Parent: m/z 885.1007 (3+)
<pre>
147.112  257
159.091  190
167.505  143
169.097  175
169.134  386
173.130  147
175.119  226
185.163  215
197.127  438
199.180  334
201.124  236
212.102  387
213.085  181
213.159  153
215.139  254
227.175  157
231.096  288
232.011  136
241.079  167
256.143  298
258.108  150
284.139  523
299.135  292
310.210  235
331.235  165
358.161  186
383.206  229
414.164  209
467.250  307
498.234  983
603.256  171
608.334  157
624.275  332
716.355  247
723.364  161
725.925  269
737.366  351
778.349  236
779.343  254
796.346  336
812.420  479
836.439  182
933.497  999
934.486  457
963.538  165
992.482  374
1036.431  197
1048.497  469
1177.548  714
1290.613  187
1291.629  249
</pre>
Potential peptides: {"EEPWVDPNSPVLLEDPVLC(+119.00)ALAK": 0.40}
Fragment assignments:
| m/z | ion |
|---|---|
| 147.11 | y1+ +K |
| 331.24 | y3+ +LA |
| 624.28 | y5+ +C(+119.00)A |
| 737.37 | y6+ +L |
| 836.44 | y7+ +V |
| 933.50 | y8+ +P |
| 467.25 | y8++ |
| 1048.50 | y9+ +D |
| 1177.55 | y10+ +E |
| 201.12 | y2-NH3+ |
| 241.08 | b2-H2O+ |
| 1036.43 | b9-H2O+ |
| 231.10 | a2+ |
| 299.14 | int(PNS) |
| 310.21 | int(PVL) |
| 358.16 | int(LED) |
| 383.21 | int(PWV) |
| 414.16 | int(DPNS) |
| 498.23 | int(PWVD) |
| 608.33 | int(PNSPVL) |
| 159.09 | immonium W |

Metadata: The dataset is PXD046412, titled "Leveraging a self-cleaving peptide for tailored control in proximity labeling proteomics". Sample organism: Homo sapiens. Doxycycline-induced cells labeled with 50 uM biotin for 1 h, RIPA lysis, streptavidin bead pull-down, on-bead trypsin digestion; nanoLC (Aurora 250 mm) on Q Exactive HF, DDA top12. Recorded for this sample: material: cells; extract: streptavidin pull-down of biotinylated proteins. Cleavage enzyme: trypsin. Measured on Q Exactive HF. Fragment m/z values are singly charged equivalents where a charge could be assigned, and as recorded otherwise.